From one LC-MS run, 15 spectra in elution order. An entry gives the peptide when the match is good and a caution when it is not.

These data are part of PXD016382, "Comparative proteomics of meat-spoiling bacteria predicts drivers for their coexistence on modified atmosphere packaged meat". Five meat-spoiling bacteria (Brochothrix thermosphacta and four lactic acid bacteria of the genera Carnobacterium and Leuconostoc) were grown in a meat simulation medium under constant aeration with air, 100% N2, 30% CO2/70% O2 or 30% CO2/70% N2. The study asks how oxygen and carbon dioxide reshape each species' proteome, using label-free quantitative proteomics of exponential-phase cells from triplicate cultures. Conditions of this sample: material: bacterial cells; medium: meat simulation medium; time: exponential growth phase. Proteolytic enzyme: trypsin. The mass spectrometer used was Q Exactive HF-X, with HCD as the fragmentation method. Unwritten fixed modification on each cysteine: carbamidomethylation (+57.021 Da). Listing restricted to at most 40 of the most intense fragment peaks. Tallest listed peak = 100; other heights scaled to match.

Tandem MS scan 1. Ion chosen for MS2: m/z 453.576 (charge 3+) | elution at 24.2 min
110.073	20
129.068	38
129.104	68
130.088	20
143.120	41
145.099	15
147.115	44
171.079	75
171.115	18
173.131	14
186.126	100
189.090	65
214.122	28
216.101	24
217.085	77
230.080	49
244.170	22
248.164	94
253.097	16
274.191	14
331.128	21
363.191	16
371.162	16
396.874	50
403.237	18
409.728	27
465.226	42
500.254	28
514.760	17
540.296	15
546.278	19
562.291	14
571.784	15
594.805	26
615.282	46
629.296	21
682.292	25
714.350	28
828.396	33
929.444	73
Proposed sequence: AVPGTN(deam)TRPTTDK (prob. 85%)
Peaks accounted for:
129.104: y1-H2O
130.088: y1-NH3
143.120: a2
147.115: y1
171.115: b2
363.191: y3
396.874: y11(3+)
409.728: y7(2+)
546.278: y10(2+)
594.805: y11(2+)

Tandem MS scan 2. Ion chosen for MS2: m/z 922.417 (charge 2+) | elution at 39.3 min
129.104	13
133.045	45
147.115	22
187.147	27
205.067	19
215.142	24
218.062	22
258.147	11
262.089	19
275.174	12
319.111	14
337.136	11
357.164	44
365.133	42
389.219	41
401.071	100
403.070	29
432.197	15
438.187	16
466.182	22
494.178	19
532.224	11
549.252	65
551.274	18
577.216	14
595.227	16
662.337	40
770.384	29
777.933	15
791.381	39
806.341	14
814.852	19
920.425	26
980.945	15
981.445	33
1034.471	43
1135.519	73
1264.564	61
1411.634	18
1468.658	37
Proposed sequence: ITCGFETNEELCNQK as its M+1 isotope (prob. 99%)
Peaks accounted for:
129.104: y1-H2O
133.045: imm. C(cam)
147.115: y1
187.147: a2
215.142: b2
218.062: internal CG
258.147: y2-NH3
262.089: internal TC
275.174: y2
319.111: internal TCG
357.164: b3-H2O
365.133: internal CGF
389.219: y3
432.197: b4
466.182: internal TCGF
494.178: internal CGFE
532.224: y4-NH3
549.252: y4
662.337: y5
791.381: y6
806.341: y13-NH3(2+)
814.852: y13(2+)
920.425: y7
1034.471: y8
1135.519: y9
1264.564: y10
1411.634: y11
1468.658: y12

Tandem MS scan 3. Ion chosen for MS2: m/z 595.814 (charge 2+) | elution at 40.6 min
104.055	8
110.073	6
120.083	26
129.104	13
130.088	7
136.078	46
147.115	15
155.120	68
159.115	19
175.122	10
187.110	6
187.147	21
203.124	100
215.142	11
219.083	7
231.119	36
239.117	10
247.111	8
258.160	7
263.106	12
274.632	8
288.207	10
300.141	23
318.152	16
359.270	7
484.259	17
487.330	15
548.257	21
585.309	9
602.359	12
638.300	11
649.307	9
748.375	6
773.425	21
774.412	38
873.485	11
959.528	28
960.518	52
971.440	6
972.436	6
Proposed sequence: VMSVGDN(deam)QLVK (prob. 98%)
Peaks accounted for:
104.055: imm. M
129.104: y1-H2O
130.088: y1-NH3
147.115: y1
159.115: internal SV-CO
187.110: internal SV
203.124: a2
219.083: internal MS
231.119: b2
300.141: b3-H2O
318.152: b3
359.270: y3
487.330: y4
602.359: y5
774.412: y7
873.485: y8
960.518: y9

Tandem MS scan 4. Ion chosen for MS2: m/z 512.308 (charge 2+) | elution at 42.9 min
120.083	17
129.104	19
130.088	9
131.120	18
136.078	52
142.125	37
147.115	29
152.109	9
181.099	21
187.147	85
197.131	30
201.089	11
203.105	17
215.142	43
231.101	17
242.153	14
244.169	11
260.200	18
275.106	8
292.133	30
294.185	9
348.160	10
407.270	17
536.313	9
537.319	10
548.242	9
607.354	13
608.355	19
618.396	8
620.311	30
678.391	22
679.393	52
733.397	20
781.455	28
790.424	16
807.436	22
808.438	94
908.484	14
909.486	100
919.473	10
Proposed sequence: LQYSGTLLK as its M+1 isotope (prob. 75%)
Peaks accounted for:
129.104: y1-H2O
130.088: y1-NH3
136.078: imm. Y
147.115: y1
242.153: b2
260.200: y2
618.396: y6
781.455: y7

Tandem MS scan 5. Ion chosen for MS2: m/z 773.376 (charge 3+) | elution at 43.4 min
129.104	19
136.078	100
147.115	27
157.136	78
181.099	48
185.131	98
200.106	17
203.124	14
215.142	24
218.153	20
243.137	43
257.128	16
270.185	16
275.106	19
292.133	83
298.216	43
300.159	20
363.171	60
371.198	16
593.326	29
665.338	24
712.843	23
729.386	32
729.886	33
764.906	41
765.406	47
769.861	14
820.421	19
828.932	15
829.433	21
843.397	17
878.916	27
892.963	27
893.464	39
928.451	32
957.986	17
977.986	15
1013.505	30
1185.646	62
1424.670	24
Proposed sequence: YQAVVAFNPEASKADEESYAK as its M+1 isotope (prob. 90%)
Peaks accounted for:
129.104: y1-H2O
136.078: imm. Y
147.115: y1
200.106: internal QA
218.153: y2
270.185: internal AVV
275.106: b2-NH3
292.133: b2
363.171: b3
712.843: y13(2+)
729.886: b14-H2O(2+)
769.861: y14(2+)
843.397: y15(2+)
878.916: y16(2+)
893.464: b8
928.451: y17(2+)
977.986: y18(2+)
1013.505: y19(2+)
1424.670: y13

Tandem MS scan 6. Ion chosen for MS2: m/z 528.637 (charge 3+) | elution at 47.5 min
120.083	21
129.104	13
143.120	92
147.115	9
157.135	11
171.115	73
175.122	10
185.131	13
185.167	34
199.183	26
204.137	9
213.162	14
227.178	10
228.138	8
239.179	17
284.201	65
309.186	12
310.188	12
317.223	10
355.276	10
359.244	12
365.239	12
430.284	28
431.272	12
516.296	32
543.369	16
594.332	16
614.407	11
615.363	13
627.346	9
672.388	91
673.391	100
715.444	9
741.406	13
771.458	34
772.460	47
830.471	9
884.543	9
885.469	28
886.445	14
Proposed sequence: GKQLLN(deam)GEEALALAR (prob. 75%)
Peaks accounted for:
175.122: y1
359.244: y3
430.284: y4
543.369: y5
614.407: y6
627.346: y12-NH3(2+)

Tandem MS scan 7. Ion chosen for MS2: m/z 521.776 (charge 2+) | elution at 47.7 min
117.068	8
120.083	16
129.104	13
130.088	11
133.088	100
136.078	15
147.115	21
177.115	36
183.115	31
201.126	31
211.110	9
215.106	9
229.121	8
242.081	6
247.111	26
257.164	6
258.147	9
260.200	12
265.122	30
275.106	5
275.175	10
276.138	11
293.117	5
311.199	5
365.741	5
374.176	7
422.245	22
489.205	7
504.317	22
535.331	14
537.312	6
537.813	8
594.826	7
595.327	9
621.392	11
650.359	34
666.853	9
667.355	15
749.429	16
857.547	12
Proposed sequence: EYVDIFQK as its M+1 isotope (prob. 99%)
Peaks accounted for:
120.083: imm. F
129.104: y1-H2O
130.088: y1-NH3
136.078: imm. Y
147.115: y1
257.164: y2-H2O
258.147: y2-NH3
265.122: a2
275.106: b2-H2O
275.175: y2
293.117: b2
374.176: b3-H2O
422.245: y3
489.205: b4-H2O
535.331: y4
650.359: y5
749.429: y6

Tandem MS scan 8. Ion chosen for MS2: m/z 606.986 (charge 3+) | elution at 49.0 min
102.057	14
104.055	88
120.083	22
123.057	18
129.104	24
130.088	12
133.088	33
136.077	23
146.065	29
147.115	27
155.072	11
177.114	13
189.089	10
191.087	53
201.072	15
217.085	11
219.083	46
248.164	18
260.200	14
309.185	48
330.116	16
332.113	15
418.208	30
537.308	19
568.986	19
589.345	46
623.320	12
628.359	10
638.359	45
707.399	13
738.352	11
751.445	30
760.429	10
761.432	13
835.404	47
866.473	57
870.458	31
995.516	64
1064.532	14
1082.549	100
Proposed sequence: LGGHTALGYLPDSFGQGK as its M+1 isotope (prob. 90%)
Peaks accounted for:
120.083: imm. F
129.104: y1-H2O
130.088: y1-NH3
136.077: imm. Y
147.115: y1
418.208: y8(2+)
623.320: y6
707.399: b8
738.352: y7
835.404: y8
870.458: b9

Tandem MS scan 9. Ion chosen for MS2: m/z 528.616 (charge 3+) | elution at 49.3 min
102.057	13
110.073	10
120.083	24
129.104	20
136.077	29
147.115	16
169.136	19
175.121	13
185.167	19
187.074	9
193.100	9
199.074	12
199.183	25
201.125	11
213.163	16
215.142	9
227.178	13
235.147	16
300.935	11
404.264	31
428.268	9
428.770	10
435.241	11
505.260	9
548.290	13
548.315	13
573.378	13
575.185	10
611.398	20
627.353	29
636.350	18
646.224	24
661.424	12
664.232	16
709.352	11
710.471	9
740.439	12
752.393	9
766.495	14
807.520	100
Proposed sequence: AN(deam)GGDM(ox)TLPVTHLLK (prob. 80%)
Peaks accounted for:
110.073: imm. H
129.104: y1-H2O
147.115: y1
187.074: b2
404.264: y7(2+)
435.241: internal PVTH
611.398: y5
646.224: b7-H2O
664.232: b7
710.471: y6
807.520: y7

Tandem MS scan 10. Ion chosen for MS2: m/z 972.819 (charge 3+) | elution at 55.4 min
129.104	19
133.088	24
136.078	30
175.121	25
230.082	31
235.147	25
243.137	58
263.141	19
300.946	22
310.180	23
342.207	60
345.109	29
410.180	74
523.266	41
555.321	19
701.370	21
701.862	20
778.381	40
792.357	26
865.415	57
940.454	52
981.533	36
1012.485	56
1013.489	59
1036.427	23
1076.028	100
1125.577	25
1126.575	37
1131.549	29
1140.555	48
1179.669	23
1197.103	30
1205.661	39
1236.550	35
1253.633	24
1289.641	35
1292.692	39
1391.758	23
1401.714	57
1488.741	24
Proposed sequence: VYM(ox)LIEPDLSFNKITVEDSASENER as its M+1 isotope (prob. 90%)
Peaks accounted for:
136.078: imm. Y
175.121: y1
235.147: a2
263.141: b2
410.180: b3
523.266: b4
792.357: y7
1036.427: y9
1076.028: y19(2+)
1131.549: y20-H2O(2+)
1140.555: y20(2+)
1197.103: y21(2+)
1236.550: y11
1253.633: y22(2+)

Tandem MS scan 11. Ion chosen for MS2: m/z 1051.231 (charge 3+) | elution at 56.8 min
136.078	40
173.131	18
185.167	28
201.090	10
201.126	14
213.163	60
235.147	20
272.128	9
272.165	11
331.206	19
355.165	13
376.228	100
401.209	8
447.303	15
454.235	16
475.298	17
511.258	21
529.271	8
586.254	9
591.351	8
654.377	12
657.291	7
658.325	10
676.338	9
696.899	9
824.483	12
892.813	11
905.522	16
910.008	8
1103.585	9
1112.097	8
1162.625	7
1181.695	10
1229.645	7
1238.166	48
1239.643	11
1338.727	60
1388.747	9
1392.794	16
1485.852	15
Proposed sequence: VLYVPEQVSEETYKPLLQEPAVYNTLK as its M+1 isotope (prob. 70%) or VLYVPEQ(deam)VSEETYKPLLQEPAVYNTLK (prob. 15%)
Peaks accounted for (best match):
136.078: imm. Y
185.167: a2
213.163: b2
355.165: internal PEQ
376.228: b3
447.303: a4
454.235: internal VPEQ
475.298: b4
905.522: y8
1103.585: y19-NH3(2+)
1112.097: y19(2+)
1162.625: y10
1485.852: y13

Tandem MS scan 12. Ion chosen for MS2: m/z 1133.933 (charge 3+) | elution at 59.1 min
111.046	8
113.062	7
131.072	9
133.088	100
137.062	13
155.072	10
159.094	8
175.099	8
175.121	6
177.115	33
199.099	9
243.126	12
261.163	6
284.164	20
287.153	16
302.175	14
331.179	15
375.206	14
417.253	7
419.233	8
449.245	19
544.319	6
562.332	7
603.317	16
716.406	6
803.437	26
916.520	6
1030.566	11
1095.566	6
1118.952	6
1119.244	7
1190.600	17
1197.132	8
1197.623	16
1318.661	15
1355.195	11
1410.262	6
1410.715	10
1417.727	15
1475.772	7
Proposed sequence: STIFIQSEVPAHTQAAWIVQCNISLGELER as its M+2 isotope (prob. 50%) or STIFIQSEVPAHTQ(deam)AAWIVQCNISLGELER as its M+1 isotope (prob. 35%)
Peaks accounted for (best match):
159.094: imm. W
175.121: y1
284.164: b3-H2O
302.175: b3
417.253: y3
449.245: b4
544.319: b5-H2O
562.332: b5
603.317: y5
716.406: y6
803.437: y7
916.520: y8
1030.566: y9
1190.600: y10
1197.132: y21(2+)
1197.623: y21(2+) isotope
1318.661: y11
1417.727: y12

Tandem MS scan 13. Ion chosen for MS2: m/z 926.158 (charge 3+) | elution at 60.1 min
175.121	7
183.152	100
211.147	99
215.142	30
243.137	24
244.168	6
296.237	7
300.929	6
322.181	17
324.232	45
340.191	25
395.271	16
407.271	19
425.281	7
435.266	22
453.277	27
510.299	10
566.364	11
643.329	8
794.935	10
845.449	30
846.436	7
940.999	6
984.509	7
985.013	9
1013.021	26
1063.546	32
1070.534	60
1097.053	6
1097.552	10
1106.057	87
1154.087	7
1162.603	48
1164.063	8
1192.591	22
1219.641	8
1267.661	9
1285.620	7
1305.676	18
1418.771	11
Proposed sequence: ELPIIAN(deam)GSYEGLLLEHPSVYAYAR (prob. 99%)
Peaks accounted for:
175.121: y1
183.152: internal LP-CO
211.147: internal LP
215.142: a2
243.137: b2
322.181: b3-H2O
324.232: internal LPI
340.191: b3
395.271: internal PIIA
425.281: a4
435.266: b4-H2O
453.277: b4
510.299: internal PIIAN(deam)
566.364: b5
643.329: y5
794.935: y14(2+)
845.449: y23(3+)
940.999: y16(2+)
984.509: y17(2+)
985.013: y17(2+) isotope
1013.021: y18(2+)
1063.546: y9
1070.534: y19(2+)
1097.053: y20-H2O(2+)
1097.552: y20-H2O(2+) isotope
1106.057: y20(2+)
1154.087: y21-NH3(2+)
1162.603: y21(2+)
1192.591: y10
1267.661: y23(2+)
1305.676: y11
1418.771: y12

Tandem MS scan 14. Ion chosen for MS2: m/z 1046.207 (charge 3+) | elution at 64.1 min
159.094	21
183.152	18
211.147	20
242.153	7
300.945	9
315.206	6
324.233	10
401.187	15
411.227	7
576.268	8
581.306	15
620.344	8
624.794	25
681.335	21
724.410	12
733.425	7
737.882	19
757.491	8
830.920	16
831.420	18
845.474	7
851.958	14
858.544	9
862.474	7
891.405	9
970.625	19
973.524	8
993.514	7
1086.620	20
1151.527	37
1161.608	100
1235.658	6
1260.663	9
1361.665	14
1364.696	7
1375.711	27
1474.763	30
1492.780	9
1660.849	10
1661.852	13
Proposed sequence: RPNYADSSPYPLIWVDVPAMEISSTGLR as its M+2 isotope (prob. 90%)
Peaks accounted for:
159.094: imm. W
183.152: internal PL-CO
211.147: internal PL
324.233: internal PLI
401.187: internal WVD
411.227: internal VDVP
576.268: b10(2+)
581.306: y11(2+)
620.344: y6
624.794: b11(2+)
681.335: b12(2+)
724.410: internal PLIWVD
733.425: y7
737.882: b13(2+)
830.920: b14(2+)
831.420: b14(2+) isotope
862.474: y8
891.405: b8
993.514: y9
1151.527: b10
1161.608: y11
1260.663: y12
1361.665: b12
1375.711: y13
1474.763: y14
1660.849: y15
1661.852: y15 isotope

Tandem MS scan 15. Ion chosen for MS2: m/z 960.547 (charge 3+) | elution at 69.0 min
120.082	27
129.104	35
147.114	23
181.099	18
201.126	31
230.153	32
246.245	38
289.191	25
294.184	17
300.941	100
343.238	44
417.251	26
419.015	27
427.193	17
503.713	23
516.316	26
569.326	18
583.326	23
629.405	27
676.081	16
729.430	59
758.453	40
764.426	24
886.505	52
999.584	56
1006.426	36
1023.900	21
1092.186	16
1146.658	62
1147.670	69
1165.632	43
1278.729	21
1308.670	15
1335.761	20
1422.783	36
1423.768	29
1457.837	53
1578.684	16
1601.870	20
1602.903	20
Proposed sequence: TKIPANSAVD(-h2o)SVIGSPTLFLQELVQAAK (prob. 40%) or TKIPANS(-h2o)AVDSVIGSPTLFLQELVQAAK (prob. 25%) or TKIPANSAVDS(-h2o)VIGSPTLFLQELVQAAK (prob. 25%)
Peaks accounted for (best match):
120.082: imm. F
129.104: y1-H2O
147.114: y1
201.126: y2-NH3
230.153: b2
289.191: y3
343.238: b3
417.251: y4
516.316: y5
583.326: b12(2+)
629.405: y6
729.430: y13(2+)
758.453: y7
764.426: y14-NH3(2+)
886.505: y8
999.584: y9
1146.658: y10
1147.670: y10 isotope
1165.632: b12
1278.729: b13
1335.761: b14
1422.783: b15
1457.837: y13
1601.870: y15